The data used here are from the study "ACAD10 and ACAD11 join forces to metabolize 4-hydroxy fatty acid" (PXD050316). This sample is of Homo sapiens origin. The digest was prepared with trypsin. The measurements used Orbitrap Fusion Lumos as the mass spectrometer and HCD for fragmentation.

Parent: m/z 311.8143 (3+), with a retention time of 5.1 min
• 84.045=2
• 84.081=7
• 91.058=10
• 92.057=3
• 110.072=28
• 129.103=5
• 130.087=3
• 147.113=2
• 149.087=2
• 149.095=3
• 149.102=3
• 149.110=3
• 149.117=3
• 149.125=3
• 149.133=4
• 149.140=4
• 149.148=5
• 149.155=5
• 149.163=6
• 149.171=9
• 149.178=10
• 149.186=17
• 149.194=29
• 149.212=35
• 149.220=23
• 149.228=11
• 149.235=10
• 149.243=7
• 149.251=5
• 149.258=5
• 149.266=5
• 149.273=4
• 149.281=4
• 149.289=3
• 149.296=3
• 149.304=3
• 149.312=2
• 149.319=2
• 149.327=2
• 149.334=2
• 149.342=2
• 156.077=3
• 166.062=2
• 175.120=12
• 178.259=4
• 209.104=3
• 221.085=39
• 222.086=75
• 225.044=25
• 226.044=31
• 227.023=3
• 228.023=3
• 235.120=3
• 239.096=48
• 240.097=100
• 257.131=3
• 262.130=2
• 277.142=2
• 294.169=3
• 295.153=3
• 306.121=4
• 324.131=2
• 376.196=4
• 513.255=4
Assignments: Imm-H 110.072, y1 175.120, b2 209.104, y4^2 257.131, b3-H2O 306.121, b3 324.131, y3 376.196, y4 513.255
Likeliest peptide: HADPHNSR
Estimated probability: 60%